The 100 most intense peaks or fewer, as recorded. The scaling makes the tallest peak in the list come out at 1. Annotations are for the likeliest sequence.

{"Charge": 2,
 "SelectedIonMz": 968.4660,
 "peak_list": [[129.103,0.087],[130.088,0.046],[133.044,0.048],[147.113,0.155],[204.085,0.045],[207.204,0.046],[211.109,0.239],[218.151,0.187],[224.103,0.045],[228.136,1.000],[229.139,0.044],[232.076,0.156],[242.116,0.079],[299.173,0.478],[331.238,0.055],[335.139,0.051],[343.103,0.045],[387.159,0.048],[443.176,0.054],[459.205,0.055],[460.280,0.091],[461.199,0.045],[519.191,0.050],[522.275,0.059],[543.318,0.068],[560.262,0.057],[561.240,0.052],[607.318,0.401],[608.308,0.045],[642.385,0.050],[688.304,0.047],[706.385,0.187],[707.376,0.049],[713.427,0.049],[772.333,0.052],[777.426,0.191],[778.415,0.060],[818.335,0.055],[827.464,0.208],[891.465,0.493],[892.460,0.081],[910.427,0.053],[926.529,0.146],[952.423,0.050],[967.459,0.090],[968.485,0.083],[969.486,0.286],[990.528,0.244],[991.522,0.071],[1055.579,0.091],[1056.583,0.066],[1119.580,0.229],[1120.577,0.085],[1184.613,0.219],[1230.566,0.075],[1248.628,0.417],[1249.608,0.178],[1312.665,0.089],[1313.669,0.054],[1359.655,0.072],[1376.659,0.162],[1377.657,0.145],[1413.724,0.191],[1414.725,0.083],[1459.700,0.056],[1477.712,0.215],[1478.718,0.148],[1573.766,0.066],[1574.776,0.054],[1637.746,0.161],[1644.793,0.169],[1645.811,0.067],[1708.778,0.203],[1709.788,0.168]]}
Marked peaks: 147.113 is y1 +K | 218.151 is y2 +A | 331.238 is y3 +L | 460.280 is y4 +E | 607.318 is y5 +M[Oxidation] | 706.385 is y6 +V | 777.426 is y7 +A | 891.465 is y8 +N | 990.528 is y9 +V | 1119.580 is y10 +E | 1248.628 is y11 +E | 1376.659 is y12 +Q | 1477.712 is y13 +T | 1637.746 is y14 +C[Carbamidomethyl] | 1708.778 is y15 +A | 228.136 is b2 +VQ | 299.173 is b3 +A | 459.205 is b4 +C[Carbamidomethyl] | 560.262 is b5 +T | 688.304 is b6 +Q | 1230.566 is b11 | 129.103 is y1-H2O | 130.088 is y1-NH3 | 543.318 is y5-CH4SO | 642.385 is y6-CH4SO | 713.427 is y7-CH4SO | 827.464 is y8-CH4SO | 1055.579 is y10-CH4SO | 1359.655 is y12-NH3 | 1413.724 is y13-CH4SO | 1459.700 is y13-H2O | 1573.766 is y14-CH4SO | 1644.793 is y15-CH4SO | 910.427 is y16-NH3++ | 211.109 is b2-NH3 | 232.076 is AC[Carbamidomethyl] internal | 519.191 is C[Carbamidomethyl]TQE internal | 133.044 is C(cam) immonium | 229.139 is b2 iso1 | 1056.583 is y10-CH4SO iso1 | 1120.577 is y10 iso1 | 1377.657 is y12 iso1 | 1414.725 is y13-CH4SO iso1 | 1478.718 is y13 iso1 | 1574.776 is y14-CH4SO iso1 | 1709.788 is y15 iso1
Top hit: VQAC[Carbamidomethyl]TQEEVNAVM[Oxidation]ELAK (confidence 0.99)
Modified residues: carbamidomethylation on C4 and oxidation on M13 | Molecular formula: C79H134N22O30S2 | Precursor error: +5.0 ppm | Matched intensity: 77% | Backbone bonds with an ion: 15 of 16 | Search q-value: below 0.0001 | Observed mass: 1934.917 Da | Order taken from the database: V1-Q2

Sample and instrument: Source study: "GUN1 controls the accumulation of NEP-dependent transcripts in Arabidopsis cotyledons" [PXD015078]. Sample organism: Arabidopsis thaliana. The sample: strain: Col-0; genotype: wild type; material: seedlings (cotyledons); treatment: lincomycin; time: 6 days after sowing; extract: soluble protein fraction. Proteins were digested with trypsin. Instrument for these spectra: Q Exactive.